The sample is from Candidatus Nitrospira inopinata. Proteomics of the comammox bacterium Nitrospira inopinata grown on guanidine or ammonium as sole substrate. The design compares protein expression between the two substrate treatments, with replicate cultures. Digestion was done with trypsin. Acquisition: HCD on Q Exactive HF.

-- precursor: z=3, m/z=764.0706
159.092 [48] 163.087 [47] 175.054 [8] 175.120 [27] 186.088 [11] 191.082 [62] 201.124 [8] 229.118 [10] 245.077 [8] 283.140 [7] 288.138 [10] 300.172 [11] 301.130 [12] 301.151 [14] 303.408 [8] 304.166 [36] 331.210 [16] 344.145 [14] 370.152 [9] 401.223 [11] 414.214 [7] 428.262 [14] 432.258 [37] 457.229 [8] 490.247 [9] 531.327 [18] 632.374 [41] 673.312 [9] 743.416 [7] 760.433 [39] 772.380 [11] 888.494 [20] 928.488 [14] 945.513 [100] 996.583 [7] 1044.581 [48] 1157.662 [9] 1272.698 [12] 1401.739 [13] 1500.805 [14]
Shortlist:
  (+43.01)-FLWNSVVEDIVGQQTVTGVR - probable, 85%
Modified residues: carbamylation on the N-terminus
Chemical formula: C102H160N28O32
Mass error: +6.4 ppm
Share of listed intensity explained: 91%
Bond coverage: 16 of 19
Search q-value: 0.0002
Organism: Candidatus Nitrospira
Observed mass: 2289.190 Da
Explained peaks: [(159.092, "Imm-W"), (163.087, "a1"), (175.120, "y1"), (186.088, "int. GQ"), (191.082, "b1"), (201.124, "int. TV"), (229.118, "int. VE"), (245.077, "int. ED"), (283.140, "int. NSV-H2O"), (300.172, "int. LW"), (301.130, "int. WN"), (301.151, "int. NSV"), (304.166, "b2"), (331.210, "y3"), (344.145, "int. VED"), (414.214, "int. LWN"), (432.258, "y4"), (457.229, "int. VEDI"), (490.247, "b3"), (531.327, "y5"), (632.374, "y6"), (673.312, "b5-H2O"), (760.433, "y7"), (772.380, "b6-H2O"), (888.494, "y8"), (928.488, "y9-NH3"), (945.513, "y9"), (1044.581, "y10"), (1157.662, "y11"), (1272.698, "y12"), (1401.739, "y13"), (1500.805, "y14")]